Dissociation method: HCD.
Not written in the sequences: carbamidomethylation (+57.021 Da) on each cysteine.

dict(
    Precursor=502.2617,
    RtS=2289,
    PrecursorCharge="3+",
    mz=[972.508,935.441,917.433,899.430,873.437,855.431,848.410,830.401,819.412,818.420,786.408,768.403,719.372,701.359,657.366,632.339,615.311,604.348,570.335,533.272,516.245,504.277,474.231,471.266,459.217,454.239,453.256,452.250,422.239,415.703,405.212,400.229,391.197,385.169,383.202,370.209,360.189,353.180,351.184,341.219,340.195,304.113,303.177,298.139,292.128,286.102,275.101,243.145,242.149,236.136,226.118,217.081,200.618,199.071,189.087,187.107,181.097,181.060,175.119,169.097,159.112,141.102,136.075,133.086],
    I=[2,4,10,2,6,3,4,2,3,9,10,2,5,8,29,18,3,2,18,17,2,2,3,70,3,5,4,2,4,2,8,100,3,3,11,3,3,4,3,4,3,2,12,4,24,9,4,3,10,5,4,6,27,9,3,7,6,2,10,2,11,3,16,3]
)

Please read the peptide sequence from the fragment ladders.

The neutral mass calculated from the precursor m/z 502.2617 and charge 3+ is 1503.763 Da.

y ladder from the C-terminus, baseline water + proton = 19.018:
y1 175.119: +156.101 = R
y 303.177: +128.058 = maybe Q, or A + G; order not shown
y 400.229: +97.052 = P
y 471.266: +71.037 = A
y 570.335: +99.069 = V
y 657.366: +87.031 = S
y 786.408: +129.042 = E
y 873.437: +87.029 = S
y 972.508: +99.071 = V
What remains between the final y ion and the whole peptide (MH+)? 532.26 = a gap (residues unknown)

b series, N-terminal end first, starting from the mass of a proton (1.007):
b2 292.128: +291.121 = maybe Q + Y; order not shown
b3 405.212: +113.084 = L/I
b4 533.272: +128.060 = Q
b5 632.339: +99.067 = V
b6 719.372: +87.033 = S
b7 848.410: +129.038 = E
b8 935.441: +87.031 = S

So far the sequence reads {291.121}LQVSESVAP{128.058}R, with masses in place of the unread parts. L is written for L/I.

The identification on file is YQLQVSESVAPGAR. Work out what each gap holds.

291.121: YQ, 291.122 by calculation
128.058: GA, 128.059 by calculation
The whole peptide comes to 1503.768 Da, against 1503.763 measured.

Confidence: 99%
Interpreted peaks:
175.119  y1
303.177  y3
400.229  y4
200.618  y4^2
471.266  y5
236.136  y5^2
570.335  y6
657.366  y7
786.408  y8
873.437  y9
972.508  y10
292.128  b2
405.212  b3
533.272  b4
632.339  b5
719.372  b6
848.410  b7
935.441  b8
383.202  y4-NH3
454.239  y5-NH3
768.403  y8-H2O
855.431  y9-H2O
275.101  b2-NH3
516.245  b4-NH3
615.311  b5-NH3
701.359  b6-H2O
830.401  b7-H2O
917.433  b8-H2O
604.348  a5
141.102  int(AP-CO)
159.112  int(VS-CO)
169.097  int(AP)
187.107  int(VS)
189.087  int(SE-CO)
199.071  int(SE-H2O)
217.081  int(SE)
226.118  int(APG)
242.149  int(QL)
286.102  int(SES-H2O)
304.113  int(SES)
341.219  int(LQV)
370.209  int(QLQ)
136.075  Imm-Y